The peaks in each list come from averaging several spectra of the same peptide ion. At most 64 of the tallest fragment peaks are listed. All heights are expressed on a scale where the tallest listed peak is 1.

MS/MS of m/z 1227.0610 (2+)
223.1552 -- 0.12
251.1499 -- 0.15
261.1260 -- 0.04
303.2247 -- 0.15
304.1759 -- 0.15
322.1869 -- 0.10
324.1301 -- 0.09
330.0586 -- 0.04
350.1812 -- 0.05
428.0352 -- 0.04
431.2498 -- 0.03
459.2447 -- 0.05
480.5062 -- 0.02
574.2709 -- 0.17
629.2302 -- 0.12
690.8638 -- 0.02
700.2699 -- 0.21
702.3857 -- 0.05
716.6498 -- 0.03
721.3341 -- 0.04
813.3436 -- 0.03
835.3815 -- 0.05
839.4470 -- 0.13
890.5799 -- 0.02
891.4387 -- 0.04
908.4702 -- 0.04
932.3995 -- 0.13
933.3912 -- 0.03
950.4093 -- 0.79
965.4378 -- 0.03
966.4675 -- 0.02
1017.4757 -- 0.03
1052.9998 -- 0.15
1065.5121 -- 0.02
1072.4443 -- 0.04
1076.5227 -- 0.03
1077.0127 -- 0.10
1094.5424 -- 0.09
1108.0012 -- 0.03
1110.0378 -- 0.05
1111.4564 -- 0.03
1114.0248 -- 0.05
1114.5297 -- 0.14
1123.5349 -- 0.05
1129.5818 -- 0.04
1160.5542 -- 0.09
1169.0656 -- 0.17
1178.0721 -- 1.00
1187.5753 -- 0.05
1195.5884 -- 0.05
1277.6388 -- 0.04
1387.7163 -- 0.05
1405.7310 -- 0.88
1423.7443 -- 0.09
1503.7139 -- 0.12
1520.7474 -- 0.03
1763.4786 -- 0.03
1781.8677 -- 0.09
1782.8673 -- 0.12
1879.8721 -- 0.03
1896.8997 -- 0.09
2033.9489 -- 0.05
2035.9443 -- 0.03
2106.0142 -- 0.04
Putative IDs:
1. HIAHDFNDPLTWS[Phospho]HNRVEGK (confidence 95%)
PTMs: phosphorylation on S13
Chemical formula: C105H154N33O34P
Theoretical neutral mass: 2452.1074 Da
Share of listed intensity explained: 73%
Cleavages seen: 11 of 19
Source protein: Chaperone protein HtpG (htpG, P0A6Z3)
Position in protein: 252-271
Taxon: Escherichia coli
Interpreted peaks: 223.1552 [a2] | 251.1499 [b2] | 304.1759 [b3-H2O] | 322.1869 [b3] | 324.1301 [internal-AHD] | 431.2498 [a4] | 459.2447 [b4] | 574.2709 [b5] | 702.3857 [y6] | 721.3341 [b6] | 835.3815 [b7] | 839.4470 [y7] | 891.4387 [y15-H3PO4++] | 908.4702 [y8-H3PO4] | 932.3995 [b8-H2O] | 933.3912 [b15++] | 950.4093 [b8] | 1017.4757 [y17-H3PO4++] | 1052.9998 [y18-H3PO4++] | 1076.5227 [b18-H3PO4++] | 1094.5424 [y9-H3PO4] | 1160.5542 [b10] | 1178.0721 [precursor-H3PO4++] | 1195.5884 [y10-H3PO4] | 1405.7310 [y12-H3PO4] | 1503.7139 [y12] | 1520.7474 [y13-H3PO4] | 1781.8677 [y15-H3PO4] | 1782.8673 [y15-H3PO4 13C] | 1879.8721 [y15] | 1896.8997 [y16-H3PO4] | 2033.9489 [y17-H3PO4]

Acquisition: The sample material stems from Escherichia coli. MS/MS fragmentation: HCD.